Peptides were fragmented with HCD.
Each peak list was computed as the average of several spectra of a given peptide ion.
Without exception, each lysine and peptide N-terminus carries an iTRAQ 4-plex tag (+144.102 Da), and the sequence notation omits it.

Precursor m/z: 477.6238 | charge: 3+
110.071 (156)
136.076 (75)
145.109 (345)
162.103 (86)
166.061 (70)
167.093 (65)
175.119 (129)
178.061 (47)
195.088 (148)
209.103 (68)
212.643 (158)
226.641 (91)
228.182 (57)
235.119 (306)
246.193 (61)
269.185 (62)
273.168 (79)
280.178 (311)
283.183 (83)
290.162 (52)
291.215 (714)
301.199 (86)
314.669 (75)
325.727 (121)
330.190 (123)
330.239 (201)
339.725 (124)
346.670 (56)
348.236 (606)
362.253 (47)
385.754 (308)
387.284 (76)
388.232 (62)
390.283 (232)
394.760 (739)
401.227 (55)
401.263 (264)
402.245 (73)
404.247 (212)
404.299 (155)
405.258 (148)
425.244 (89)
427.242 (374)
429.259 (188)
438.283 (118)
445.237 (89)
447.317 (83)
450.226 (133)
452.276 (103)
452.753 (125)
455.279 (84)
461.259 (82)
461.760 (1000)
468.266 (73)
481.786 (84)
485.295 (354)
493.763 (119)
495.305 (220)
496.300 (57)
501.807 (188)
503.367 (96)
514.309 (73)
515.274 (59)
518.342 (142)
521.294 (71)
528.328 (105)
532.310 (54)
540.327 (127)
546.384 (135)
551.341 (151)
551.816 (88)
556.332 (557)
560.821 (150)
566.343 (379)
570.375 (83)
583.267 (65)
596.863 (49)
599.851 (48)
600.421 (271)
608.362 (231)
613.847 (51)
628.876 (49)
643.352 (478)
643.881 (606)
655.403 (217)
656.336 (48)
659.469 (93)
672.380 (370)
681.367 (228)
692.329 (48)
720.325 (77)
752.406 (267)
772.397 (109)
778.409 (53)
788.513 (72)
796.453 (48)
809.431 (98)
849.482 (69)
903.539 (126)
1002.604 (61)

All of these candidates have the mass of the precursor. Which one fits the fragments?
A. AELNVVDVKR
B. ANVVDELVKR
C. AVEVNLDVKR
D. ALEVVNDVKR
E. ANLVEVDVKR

Selected: B, ANVVDELVKR. Counting the matched b and y ions gives 5 for A, 19 for B, 5 for C, 7 for D and 7 for E.

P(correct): 99%
Ion assignments: y1+ at 175.12, y2+ at 447.32, y3+ at 546.38, y4+ at 659.47, y4++ at 330.24, y5+ at 788.51, y5++ at 394.76, y6+ at 903.54, y6++ at 452.28, y7+ at 1002.60, y7++ at 501.81, y8++ at 551.34, y9++ at 608.36, b2+ at 330.19, b3+ at 429.26, b4+ at 528.33, b5+ at 643.35, b6+ at 772.40, b9++ at 628.88, y5-H2O++ at 385.75, y9-NH3++ at 599.85, a3+ at 401.26, tag ion at 145.11